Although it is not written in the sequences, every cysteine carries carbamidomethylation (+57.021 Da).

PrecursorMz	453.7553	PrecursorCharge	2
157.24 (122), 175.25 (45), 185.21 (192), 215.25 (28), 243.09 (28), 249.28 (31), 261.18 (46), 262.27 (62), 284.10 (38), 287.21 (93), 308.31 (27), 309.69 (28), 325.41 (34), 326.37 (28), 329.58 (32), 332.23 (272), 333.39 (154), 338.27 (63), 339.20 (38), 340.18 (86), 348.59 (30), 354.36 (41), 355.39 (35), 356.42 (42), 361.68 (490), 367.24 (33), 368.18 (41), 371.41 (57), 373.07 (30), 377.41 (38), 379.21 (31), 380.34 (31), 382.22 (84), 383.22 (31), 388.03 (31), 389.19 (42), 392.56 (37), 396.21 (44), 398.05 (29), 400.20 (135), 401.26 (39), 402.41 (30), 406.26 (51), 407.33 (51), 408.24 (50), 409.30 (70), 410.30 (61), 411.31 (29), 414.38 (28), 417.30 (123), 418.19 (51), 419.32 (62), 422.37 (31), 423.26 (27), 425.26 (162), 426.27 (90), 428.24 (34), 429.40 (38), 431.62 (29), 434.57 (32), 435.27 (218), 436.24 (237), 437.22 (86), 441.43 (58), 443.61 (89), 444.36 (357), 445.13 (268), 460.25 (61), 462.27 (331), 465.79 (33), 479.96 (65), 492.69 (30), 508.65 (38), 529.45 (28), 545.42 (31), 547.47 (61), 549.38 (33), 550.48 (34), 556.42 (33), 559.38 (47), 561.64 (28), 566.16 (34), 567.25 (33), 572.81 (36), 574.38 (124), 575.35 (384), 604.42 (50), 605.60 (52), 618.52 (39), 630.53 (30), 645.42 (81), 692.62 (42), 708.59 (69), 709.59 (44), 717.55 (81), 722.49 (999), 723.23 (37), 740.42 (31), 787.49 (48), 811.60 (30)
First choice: ALFLEASR 99%
PTMs: none
Precursor error: -1.1 ppm
Matched intensity: 39%
Bonds covered: 6 of 7
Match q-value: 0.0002
Protein's organism: Myxococcus xanthus
Precursor neutral mass: 905.496 Da
Order not fixed by the main ion series: A1-L2
Ions assigned:
a2 or y1-H2O	157.24
y1	175.25
b2	185.21
y2	262.27
b3	332.23
y6(2+)	361.68
a4	417.30
y4	462.27
b5	574.38
y5	575.35
b6	645.42
y6	722.49

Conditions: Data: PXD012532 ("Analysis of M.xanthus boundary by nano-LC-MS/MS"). In terms of species, the sample is from Myxococcus xanthus DK 1622. Sample details: strain: DK1622; material: colony cells from interaction zone; medium: CTT agar (1.5%); pairing: wild type with wild type (non-boundary); genotype: wild type. Peptides were produced with trypsin as the protease. The instrument in this experiment was LTQ Orbitrap Velos; ions were fragmented by CID. Expect fragment mass errors of up to 0.5 m/z.